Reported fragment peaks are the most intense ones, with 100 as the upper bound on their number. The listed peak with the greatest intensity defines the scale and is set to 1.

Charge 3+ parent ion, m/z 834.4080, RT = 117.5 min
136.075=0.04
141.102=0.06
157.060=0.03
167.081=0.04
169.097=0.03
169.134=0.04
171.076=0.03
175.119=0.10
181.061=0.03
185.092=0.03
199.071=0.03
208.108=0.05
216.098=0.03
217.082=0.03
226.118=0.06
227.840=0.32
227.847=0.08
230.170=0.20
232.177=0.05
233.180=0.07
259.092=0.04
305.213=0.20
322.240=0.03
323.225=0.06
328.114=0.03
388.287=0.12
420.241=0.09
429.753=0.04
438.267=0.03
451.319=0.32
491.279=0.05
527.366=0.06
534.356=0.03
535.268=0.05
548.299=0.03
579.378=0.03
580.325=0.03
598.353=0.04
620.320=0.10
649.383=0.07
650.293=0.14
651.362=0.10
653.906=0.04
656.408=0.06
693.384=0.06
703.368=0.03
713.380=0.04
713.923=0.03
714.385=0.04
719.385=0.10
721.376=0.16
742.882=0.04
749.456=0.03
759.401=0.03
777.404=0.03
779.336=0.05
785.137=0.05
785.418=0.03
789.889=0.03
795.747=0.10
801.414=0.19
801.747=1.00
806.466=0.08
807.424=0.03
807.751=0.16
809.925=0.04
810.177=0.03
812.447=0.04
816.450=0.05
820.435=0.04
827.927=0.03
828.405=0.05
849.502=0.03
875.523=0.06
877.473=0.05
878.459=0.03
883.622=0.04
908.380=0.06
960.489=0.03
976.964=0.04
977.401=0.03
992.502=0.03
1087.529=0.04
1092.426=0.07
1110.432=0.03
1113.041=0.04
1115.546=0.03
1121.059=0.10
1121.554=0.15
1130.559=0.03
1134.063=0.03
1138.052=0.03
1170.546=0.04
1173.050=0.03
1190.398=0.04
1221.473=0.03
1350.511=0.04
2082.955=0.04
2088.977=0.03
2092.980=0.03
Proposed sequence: [TMTpro]-DDDEES[Phospho]DEEAVK[TMTpro]K[TMTpro]
Probability correct: 0.99
Not ruled out: none found
Modifications: a TMTpro tag on the N-terminus, phosphorylation on S6, a TMTpro tag on K12 and a TMTpro tag on K13
Chemical formula: C83[13C]21H169N18[15N]6O43P
Calculated mass: 2500.2040 Da
Mass error: -0.7 ppm
Share of listed intensity explained: 36%
Bonds covered: 10 of 12
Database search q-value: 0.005
Protein match: U4/U6 small nuclear ribonucleoprotein Prp3 (PRPF3, O43395)
Position in protein: 614-626
Species: Homo sapiens
Measured neutral mass: 2500.202 Da
Fragment matches: {"whole tag": 305.213, "b1": 420.241, "y1": 451.319, "y4^2": 527.366, "b2": 535.268, "b3": 650.293, "y6^2": 656.408, "y7^2": 713.923, "b4": 779.336, "p-H3PO4^3": 801.747, "p-H2O^3": 828.405, "y10-H3PO4^2": 877.473, "y2": 883.622, "b5": 908.380, "b12-H3PO4^2": 976.964, "b6-H3PO4": 977.401, "y12-H3PO4^2": 992.502, "b7-H3PO4": 1092.426, "b7": 1190.398, "b8-H3PO4": 1221.473, "b9-H3PO4": 1350.511}

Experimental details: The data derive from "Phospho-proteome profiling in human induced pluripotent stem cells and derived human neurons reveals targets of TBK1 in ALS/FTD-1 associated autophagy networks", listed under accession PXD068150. Derived from Homo sapiens. Experimental condition: method: TMTpro 18-plex, Orbitrap HCD MS2. The digesting enzyme was trypsin. Fragmented by HCD.